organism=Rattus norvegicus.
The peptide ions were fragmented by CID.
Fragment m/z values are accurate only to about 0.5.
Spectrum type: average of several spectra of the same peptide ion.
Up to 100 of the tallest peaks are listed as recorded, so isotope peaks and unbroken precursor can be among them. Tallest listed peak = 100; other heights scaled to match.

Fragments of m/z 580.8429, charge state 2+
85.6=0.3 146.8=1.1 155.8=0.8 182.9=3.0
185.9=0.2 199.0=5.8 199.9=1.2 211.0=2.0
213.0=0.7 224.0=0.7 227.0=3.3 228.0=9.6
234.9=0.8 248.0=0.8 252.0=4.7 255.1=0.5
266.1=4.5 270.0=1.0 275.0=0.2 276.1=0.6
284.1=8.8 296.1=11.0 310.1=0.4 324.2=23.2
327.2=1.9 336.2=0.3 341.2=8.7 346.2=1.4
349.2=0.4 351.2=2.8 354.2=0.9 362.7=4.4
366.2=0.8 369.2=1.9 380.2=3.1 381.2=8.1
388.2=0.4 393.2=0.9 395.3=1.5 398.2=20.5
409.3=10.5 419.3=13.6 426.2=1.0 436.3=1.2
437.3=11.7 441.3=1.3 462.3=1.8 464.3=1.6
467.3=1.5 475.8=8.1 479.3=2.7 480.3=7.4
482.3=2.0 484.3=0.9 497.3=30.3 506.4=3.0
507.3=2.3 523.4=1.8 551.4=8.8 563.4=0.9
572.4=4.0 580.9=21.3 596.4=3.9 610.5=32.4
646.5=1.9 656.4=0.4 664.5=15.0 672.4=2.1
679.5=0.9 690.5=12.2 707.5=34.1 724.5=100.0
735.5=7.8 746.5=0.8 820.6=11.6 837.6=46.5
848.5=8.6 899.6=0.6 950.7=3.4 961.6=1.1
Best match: Q(pyro)VIINLVNHK, firm
Elemental formula: C53H89N15O14; Bond coverage: 7 of 9; Protein match: Phosphatidylinositol-3-phosphatase SAC1 (Sacm1l, Q9ES21); Protein positions: 302-311; Residues the ladder does not order: Q1-V2, H9-K10
Fragment assignments:
mz,ion
284.1,y(2)
398.2,y(3)
497.3,y(4)
610.5,y(5)
724.5,y(6)
362.7,y(6)++
837.6,y(7)
950.7,y(8)
475.8,y(8)++
324.2,b(3)
437.3,b(4)
551.4,b(5)
664.5,b(6)
380.2,y(3)-H2O
381.2,y(3)-NH3
479.3,y(4)-H2O
480.3,y(4)-NH3
707.5,y(6)-NH3
820.6,y(7)-NH3
296.1,a(3)
409.3,a(4)
735.5,a(7)
419.3,b(4)-H2O or y(7)++